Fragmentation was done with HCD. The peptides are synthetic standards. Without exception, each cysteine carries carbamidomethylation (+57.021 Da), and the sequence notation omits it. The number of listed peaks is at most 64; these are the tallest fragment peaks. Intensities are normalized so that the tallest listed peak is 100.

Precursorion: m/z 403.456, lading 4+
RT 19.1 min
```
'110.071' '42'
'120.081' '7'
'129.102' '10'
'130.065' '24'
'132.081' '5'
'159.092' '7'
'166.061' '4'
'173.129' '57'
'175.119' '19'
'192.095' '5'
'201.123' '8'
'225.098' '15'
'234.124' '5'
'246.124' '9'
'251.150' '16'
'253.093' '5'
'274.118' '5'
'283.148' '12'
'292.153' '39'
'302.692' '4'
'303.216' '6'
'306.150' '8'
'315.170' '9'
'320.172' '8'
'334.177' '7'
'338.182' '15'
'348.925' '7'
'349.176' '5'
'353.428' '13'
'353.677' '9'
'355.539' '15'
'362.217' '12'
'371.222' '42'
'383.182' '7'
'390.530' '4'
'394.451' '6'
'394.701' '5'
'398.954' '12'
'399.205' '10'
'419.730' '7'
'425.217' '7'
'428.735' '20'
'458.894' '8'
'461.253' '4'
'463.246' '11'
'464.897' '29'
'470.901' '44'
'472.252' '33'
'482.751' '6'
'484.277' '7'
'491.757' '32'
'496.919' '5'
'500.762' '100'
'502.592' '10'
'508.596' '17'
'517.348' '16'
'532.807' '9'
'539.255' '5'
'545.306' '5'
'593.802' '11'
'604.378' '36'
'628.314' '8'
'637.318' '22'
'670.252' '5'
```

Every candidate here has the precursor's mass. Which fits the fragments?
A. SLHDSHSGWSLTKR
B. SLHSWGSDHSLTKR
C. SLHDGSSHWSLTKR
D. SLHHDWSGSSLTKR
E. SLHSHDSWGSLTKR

Answer: B
Matched b and y ions stand at 11 for A, 19 for B, 11 for C, 11 for D and 12 for E.

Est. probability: 99%
What each peak is: 110.07 imm. H, 159.09 imm. W, 173.13 a2, 175.12 y1, 201.12 b2, 225.10 internal HS, 246.12 internal SW-28, 251.15 internal LH, 253.09 internal DH, 274.12 internal SW, 302.69 y5^2+, 303.22 y2, 306.15 b5^2+, 315.17 y8^3+, 320.17 b3-18, 334.18 y9^3+, 338.18 b3, 353.43 y12^4+, 353.68 y12^4+ M+1, 362.22 y6-18^2+, 371.22 y6^2+, 398.95 prec-18^4+, 399.21 prec-18^4+ M+1, 419.73 y7-18^2+, 425.22 b4, 428.74 y7^2+, 463.25 y8-18^2+, 470.90 y12^3+, 472.25 y8^2+, 491.76 y9-18^2+, 500.76 y9^2+, 508.60 y13^3+, 517.35 y4, 593.80 y10^2+, 604.38 y5, 628.31 y11-18^2+, 637.32 y11^2+